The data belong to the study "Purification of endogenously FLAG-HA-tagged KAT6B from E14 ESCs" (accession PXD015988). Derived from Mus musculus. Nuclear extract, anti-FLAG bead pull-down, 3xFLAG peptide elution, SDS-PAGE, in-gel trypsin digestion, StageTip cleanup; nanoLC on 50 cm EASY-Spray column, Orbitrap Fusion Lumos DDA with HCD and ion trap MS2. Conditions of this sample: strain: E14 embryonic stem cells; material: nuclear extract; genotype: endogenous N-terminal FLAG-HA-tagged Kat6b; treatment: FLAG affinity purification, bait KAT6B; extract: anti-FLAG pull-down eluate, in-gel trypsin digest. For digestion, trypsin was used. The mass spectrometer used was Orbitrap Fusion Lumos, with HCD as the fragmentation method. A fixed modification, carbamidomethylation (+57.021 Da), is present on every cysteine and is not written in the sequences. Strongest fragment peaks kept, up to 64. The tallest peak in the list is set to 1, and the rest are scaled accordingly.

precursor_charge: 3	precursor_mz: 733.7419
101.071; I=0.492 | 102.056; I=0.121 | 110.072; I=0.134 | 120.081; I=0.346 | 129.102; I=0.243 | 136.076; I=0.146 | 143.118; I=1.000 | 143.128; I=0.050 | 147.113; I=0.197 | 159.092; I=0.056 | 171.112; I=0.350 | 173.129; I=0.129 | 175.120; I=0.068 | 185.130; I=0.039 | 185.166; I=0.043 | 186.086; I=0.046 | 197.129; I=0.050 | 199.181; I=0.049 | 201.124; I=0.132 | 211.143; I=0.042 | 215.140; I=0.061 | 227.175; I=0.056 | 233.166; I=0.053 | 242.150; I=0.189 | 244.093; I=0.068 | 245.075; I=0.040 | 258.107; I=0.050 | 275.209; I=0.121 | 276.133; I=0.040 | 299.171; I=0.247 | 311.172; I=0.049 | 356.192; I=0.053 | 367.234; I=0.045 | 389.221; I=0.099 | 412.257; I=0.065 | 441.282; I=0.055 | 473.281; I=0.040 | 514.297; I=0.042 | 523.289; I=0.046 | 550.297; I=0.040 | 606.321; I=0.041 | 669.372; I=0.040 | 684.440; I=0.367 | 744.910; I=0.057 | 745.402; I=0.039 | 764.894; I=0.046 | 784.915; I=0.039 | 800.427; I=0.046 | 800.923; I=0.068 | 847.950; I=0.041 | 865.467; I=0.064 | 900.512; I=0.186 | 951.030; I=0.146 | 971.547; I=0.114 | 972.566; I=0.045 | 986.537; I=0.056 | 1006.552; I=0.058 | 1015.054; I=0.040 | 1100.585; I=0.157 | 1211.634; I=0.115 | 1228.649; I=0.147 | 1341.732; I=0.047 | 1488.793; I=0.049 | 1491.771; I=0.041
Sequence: GIQGLLQFIQEASEPVNVKK with an M+1 precursor, probability 0.80 or GIQGLLQ(deam)FIQEASEPVNVKK, probability 0.05
Precursor neutral mass: 2198.204 Da (M+1 peak)
Marked peaks (first sequence):
y1 147.113
y2 275.209
y6 684.440
y8 900.512
y9 971.547
y10 1100.585
y11 1228.649
y12 1341.732
y13 1488.793
y13++ 744.910
y15++ 865.467
b2 171.112
b3 299.171
b4 356.192
y1-H2O 129.102
y11-NH3 1211.634
y11-NH3++ 606.321
y14-NH3++ 800.427
a2 143.118
int. QG 186.086
int. PV 197.129
int. LL-CO 199.181
int. LL 227.175
int. IQ 242.150
int. QE 258.107
int. QF 276.133
int. PVN 311.172
int. IQGL 412.257
int. VNVK 441.282
immonium Q 101.071
immonium E 102.056
immonium F 120.081
y14-NH3++ M+1 800.923